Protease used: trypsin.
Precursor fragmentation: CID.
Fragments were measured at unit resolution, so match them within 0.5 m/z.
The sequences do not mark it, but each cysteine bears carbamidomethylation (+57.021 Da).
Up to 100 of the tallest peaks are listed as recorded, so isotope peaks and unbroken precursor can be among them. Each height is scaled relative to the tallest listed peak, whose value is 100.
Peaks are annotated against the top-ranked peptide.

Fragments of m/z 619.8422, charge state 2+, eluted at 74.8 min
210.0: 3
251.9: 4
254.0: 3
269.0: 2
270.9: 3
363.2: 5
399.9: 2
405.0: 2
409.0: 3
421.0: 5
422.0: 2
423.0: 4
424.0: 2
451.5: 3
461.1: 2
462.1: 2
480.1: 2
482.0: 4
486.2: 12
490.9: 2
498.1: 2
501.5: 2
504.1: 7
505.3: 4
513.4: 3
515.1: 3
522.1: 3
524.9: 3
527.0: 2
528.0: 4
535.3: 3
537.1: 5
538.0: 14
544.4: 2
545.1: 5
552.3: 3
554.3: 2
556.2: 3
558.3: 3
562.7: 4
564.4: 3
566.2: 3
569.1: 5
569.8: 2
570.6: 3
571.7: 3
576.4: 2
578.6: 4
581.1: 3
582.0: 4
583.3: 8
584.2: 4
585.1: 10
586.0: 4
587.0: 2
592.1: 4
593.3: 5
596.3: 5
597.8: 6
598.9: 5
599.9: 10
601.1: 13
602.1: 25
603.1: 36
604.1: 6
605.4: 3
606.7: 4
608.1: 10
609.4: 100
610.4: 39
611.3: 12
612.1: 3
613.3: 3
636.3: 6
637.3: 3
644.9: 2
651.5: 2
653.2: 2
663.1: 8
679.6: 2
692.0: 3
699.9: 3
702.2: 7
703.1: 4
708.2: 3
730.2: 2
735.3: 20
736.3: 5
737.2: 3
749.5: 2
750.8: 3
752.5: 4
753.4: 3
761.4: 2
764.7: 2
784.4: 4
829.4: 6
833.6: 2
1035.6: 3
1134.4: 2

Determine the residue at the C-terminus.
It is lysine (K).

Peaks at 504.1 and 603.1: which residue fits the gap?
Observed difference: 99.0. Matching residue: valine (V). Residue mass: 99.1.

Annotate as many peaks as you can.
537.1 y_5
636.3 y_6
735.3 y_7
504.1 b_5
603.1 b_6
702.2 b_7
486.2 b_5-H2O
585.1 b_6-H2O
586.0 b_6-H2O 13C
604.1 b_6 13C
637.3 y_6 13C
736.3 y_7 13C

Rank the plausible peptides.
GVFTVVVDAFGK
ID confidence: strong

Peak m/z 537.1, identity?
You are looking at y_5 at m/z 537.1, which corresponds to the last 5 residues (DAFGK), charge 1+.

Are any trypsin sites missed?
None present.

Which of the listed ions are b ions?
b5, b6 and b7.

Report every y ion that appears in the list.
y5, y6 and y7.